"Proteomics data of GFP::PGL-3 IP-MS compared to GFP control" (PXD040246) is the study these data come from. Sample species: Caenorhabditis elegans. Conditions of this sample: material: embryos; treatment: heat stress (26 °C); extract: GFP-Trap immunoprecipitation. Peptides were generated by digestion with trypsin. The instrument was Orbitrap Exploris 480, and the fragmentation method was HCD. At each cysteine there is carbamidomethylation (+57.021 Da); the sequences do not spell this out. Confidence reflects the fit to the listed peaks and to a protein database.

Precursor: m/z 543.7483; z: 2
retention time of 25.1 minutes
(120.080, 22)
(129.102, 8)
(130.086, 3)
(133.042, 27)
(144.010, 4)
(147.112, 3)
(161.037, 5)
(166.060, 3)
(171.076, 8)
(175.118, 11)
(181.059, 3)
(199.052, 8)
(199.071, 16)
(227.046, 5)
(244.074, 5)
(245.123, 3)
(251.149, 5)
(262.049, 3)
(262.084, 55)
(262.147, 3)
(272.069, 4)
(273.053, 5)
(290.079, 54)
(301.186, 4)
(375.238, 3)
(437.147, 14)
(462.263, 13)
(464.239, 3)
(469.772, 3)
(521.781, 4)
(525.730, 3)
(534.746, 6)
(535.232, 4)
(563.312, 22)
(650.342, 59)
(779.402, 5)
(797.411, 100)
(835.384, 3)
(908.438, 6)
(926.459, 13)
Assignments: immonium F = 120.080 | a(1) = 133.042 | y(1) = 175.118 | y(2)-NH3 = 245.123 | a(2) = 262.084 | y(2) = 262.147 | b(2)-H2O = 272.069 | b(2) = 290.079 | y(3) = 375.238 | b(3) = 437.147 | y(4) = 462.263 | p-H2O^2 = 534.746 | p-NH3^2 = 535.232 | y(5) = 563.312 | y(6) = 650.342 | y(7)-H2O = 779.402 | y(7) = 797.411 | y(8)-H2O = 908.438 | y(8) = 926.459
Best match: CEFSTSLSR
Probability: 0.99
PTMs: only the fixed ones
Chemical formula: C44H71N13O17S
Error: +0.8 ppm
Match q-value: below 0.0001
Protein: Abnormal embryogenesis protein 30 (emb-30, P34441)
Protein positions: 418-426
Protein's organism: Caenorhabditis elegans
Order taken from the database: none